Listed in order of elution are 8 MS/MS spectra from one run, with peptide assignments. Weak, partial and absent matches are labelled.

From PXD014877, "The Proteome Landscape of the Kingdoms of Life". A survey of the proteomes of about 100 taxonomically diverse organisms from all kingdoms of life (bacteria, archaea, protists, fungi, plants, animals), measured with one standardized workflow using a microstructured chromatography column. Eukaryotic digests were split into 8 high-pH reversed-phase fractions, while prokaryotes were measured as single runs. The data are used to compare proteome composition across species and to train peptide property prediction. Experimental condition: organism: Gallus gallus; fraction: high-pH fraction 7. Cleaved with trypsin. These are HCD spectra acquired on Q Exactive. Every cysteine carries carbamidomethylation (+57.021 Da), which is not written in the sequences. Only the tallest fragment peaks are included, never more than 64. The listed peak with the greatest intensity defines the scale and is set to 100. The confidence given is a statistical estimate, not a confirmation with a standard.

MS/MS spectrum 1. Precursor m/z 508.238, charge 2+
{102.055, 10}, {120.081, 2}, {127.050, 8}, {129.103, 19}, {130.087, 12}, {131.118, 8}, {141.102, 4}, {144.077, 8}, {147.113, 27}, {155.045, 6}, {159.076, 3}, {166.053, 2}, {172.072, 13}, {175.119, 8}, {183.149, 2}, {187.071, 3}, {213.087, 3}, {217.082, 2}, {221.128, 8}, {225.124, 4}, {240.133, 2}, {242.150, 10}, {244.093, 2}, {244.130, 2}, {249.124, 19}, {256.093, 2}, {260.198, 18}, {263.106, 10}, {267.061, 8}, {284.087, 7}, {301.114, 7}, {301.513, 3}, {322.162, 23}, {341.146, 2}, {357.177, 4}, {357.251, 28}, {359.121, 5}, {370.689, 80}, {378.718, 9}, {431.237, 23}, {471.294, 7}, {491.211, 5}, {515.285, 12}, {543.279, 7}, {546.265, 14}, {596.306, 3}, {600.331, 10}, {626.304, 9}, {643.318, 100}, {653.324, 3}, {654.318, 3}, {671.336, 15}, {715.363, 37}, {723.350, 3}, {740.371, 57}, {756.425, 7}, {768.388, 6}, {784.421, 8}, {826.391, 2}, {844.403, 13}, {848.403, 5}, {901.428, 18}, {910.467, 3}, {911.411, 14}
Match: NGEDENPLK
Posterior probability: 99%
Modified residues: none
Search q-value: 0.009
Peaks accounted for: imm(E) at 102.06; y1-18 at 129.10; y1-17 at 130.09; a2 at 144.08; y1 at 147.11; b2-17 at 155.05; b2 at 172.07; y2 at 260.20; b3-17 at 284.09; b3 at 301.11; int ENP at 341.15; y3 at 357.25; int DEN at 359.12; y4 at 471.29; y5 at 600.33; y6 at 715.36; y7-18 at 826.39; y7 at 844.40; y8 at 901.43

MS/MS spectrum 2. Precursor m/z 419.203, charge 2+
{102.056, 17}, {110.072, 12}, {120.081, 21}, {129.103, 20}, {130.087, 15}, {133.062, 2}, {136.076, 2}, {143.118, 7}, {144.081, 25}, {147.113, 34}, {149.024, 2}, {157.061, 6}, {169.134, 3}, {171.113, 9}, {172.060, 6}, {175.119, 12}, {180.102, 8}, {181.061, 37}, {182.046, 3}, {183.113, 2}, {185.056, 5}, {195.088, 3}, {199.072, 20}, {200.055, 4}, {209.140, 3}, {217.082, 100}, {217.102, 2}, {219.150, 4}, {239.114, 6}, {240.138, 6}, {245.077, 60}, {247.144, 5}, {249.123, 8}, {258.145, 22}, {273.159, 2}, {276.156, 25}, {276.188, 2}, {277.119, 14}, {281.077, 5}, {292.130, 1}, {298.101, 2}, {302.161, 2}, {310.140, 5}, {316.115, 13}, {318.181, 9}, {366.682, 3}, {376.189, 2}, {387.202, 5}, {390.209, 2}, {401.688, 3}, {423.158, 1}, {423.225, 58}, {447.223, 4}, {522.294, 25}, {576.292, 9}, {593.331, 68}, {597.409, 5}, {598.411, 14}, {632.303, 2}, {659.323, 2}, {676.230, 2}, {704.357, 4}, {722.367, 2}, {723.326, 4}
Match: DEAVFEK
Posterior probability: 95%
Modified residues: none
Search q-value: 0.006
Peaks accounted for: imm(E) at 102.06; imm(F) at 120.08; y1-18 at 129.10; y1-17 at 130.09; int AV-28 at 143.12; y1 at 147.11; int AV at 171.11; a2 at 217.08; int VF-28 at 219.15; b2 at 245.08; int VF at 247.14; int FE-28 at 249.12; y2-18 at 258.15; y2 at 276.16; int FE at 277.12; b3-18 at 298.10; b3 at 316.12; int AVF at 318.18; int VFE at 376.19; y3 at 423.23; int EAVF at 447.22; y4 at 522.29; y5 at 593.33; y6-18 at 704.36; y6 at 722.37

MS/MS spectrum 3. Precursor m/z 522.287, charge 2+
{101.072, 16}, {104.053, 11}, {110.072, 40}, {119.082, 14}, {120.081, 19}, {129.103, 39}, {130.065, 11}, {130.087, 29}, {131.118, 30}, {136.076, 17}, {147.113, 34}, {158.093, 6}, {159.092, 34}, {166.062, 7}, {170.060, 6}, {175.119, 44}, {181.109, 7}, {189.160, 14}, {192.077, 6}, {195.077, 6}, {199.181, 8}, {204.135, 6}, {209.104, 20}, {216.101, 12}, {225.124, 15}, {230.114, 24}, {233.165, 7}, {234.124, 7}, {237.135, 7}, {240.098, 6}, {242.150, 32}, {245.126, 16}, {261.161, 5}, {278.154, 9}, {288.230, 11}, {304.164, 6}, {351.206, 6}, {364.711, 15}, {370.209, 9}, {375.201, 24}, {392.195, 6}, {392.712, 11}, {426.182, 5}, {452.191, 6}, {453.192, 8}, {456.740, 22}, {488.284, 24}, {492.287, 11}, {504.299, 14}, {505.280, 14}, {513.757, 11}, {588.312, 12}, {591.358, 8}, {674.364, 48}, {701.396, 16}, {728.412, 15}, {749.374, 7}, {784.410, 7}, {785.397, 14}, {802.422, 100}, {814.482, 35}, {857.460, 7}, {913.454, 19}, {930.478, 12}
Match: IQQWLAER
Posterior probability: 99%
Modified residues: none
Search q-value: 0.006
Peaks accounted for: imm(Q) at 101.07; y1-17 at 158.09; imm(W) at 159.09; y1 at 175.12; b2-17 at 225.12; b2 at 242.15; y2 at 304.16; b3 at 370.21; y3 at 375.20; y6-18(2+) at 392.71; y7-18(2+) at 456.74; y4 at 488.28; y5 at 674.36; y6-18 at 784.41; y6-17 at 785.40; y6 at 802.42; y7-17 at 913.45; y7 at 930.48

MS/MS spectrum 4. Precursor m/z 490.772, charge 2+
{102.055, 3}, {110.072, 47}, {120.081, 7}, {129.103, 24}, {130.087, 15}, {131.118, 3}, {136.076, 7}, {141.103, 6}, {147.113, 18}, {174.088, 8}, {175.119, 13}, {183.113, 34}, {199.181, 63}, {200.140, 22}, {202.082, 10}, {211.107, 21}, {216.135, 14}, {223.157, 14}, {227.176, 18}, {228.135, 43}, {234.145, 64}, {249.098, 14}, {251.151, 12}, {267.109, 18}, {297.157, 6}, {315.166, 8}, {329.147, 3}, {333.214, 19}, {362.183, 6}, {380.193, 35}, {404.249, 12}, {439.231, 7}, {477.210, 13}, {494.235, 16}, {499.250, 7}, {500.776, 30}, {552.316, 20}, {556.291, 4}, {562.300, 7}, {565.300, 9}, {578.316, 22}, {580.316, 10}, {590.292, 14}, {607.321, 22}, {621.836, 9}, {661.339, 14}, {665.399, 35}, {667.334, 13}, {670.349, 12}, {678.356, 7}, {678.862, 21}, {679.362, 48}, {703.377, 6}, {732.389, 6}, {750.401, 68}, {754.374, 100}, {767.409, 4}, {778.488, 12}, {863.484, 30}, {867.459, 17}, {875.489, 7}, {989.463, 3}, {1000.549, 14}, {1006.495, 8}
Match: LLSSYLER
Posterior probability: 85%
Modified residues: none
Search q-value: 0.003
Peaks accounted for: imm(E) at 102.06; imm(Y) at 136.08; y1 at 175.12; a2 at 199.18; b2 at 227.18; y4-18 at 562.30; y4 at 580.32; y6 at 754.37; y7 at 867.46
Probable co-eluting peptide: LNLEHIATSSAVSK (3+), giving y1 at 147.11; b2 at 228.14; y2 at 234.15; y3 at 333.21; y4 at 404.25; y6 at 578.32; b5 at 607.32; y7 at 679.36; y8 at 750.40; y9 at 863.48; y10 at 1000.55

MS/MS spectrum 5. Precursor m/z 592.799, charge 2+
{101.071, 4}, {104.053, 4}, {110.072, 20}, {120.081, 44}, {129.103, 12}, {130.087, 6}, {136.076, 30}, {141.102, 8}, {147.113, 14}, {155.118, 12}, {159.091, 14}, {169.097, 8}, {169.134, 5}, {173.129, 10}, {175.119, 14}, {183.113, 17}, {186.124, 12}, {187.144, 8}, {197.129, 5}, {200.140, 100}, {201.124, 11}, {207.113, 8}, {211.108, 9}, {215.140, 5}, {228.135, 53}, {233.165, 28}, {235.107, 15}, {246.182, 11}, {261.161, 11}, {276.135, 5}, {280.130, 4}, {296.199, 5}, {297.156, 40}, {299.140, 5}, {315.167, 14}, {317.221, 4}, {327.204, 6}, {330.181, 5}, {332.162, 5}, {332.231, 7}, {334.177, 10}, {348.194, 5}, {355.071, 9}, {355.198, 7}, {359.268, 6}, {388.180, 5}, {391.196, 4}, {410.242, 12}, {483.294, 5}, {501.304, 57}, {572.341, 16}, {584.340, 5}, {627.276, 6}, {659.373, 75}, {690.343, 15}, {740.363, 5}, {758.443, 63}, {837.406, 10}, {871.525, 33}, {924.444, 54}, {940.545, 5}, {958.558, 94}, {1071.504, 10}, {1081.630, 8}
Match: IFSFVAESER
Posterior probability: 85%
Modified residues: none
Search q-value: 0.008
Peaks accounted for: imm(F) at 120.08; y1 at 175.12; a2 at 233.17; b2 at 261.16; b3-18 at 330.18; b3 at 348.19; y3 at 391.20; y6 at 690.34; y7 at 837.41; y8 at 924.44; y9 at 1071.50

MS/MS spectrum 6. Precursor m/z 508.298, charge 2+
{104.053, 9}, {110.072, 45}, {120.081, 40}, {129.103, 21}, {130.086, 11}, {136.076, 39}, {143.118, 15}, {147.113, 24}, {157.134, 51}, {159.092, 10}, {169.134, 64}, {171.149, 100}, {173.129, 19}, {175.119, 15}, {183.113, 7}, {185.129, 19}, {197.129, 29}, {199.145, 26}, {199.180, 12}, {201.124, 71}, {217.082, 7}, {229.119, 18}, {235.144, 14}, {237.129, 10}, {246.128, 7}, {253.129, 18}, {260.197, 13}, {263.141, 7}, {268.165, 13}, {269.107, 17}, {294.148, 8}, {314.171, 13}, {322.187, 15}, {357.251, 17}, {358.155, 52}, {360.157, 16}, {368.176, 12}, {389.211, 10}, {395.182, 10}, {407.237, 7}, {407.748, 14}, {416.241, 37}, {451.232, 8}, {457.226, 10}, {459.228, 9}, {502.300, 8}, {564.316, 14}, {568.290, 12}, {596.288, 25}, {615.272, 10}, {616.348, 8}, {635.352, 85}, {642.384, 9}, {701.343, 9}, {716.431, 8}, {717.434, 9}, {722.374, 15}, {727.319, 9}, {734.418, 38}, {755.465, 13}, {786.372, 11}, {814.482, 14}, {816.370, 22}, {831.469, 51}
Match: LAPVALEFR
Posterior probability: 90%
Modified residues: none
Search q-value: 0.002
Peaks accounted for: imm(F) at 120.08; a2 at 157.13; y1 at 175.12; b2 at 185.13; int APV at 268.17; int ALE at 314.17; y2 at 322.19; y7-18(2+) at 407.24; y7(2+) at 416.24; y3 at 451.23; y4 at 564.32; y5 at 635.35; y6 at 734.42; y7 at 831.47

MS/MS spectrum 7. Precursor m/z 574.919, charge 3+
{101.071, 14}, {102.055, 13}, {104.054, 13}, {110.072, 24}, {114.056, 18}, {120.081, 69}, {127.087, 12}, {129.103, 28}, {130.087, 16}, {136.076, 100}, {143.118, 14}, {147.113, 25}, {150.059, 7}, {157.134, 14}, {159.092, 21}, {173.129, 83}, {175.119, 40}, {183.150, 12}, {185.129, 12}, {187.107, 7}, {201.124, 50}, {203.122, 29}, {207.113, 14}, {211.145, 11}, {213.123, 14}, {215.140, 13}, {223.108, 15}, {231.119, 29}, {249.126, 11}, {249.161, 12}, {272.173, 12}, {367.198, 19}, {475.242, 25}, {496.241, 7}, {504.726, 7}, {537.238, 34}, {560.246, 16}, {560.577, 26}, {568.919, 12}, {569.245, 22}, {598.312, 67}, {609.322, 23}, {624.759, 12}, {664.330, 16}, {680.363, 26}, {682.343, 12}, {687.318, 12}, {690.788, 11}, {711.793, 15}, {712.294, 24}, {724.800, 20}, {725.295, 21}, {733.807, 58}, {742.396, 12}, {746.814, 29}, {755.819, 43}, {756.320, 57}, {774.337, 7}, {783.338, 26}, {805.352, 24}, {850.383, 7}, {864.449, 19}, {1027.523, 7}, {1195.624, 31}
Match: unknown

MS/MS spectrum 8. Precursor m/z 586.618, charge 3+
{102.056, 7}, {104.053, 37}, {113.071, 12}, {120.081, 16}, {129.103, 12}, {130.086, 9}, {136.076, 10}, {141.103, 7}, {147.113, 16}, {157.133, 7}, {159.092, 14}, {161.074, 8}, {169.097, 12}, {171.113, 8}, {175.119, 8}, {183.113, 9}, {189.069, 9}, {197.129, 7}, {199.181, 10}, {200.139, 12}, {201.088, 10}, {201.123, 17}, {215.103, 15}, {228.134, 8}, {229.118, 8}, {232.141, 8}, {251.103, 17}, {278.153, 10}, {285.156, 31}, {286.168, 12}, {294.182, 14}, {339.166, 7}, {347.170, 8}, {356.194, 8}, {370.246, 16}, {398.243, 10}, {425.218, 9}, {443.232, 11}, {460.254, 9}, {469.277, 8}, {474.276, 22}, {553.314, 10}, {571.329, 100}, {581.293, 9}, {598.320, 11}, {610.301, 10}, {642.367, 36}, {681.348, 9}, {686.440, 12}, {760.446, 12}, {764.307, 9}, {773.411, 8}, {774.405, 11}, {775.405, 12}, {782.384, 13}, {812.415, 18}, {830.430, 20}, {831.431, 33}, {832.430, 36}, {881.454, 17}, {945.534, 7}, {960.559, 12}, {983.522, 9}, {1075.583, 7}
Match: DYEENLIVTAWYNK
Posterior probability: 90%
Modified residues: none
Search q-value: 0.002
Peaks accounted for: imm(E) at 102.06; y1-18 at 129.10; y1-17 at 130.09; imm(Y) at 136.08; y1 at 147.11; imm(W) at 159.09; a2 at 251.10; y4 at 610.30; b6 at 764.31; y6 at 782.38; y7 at 881.45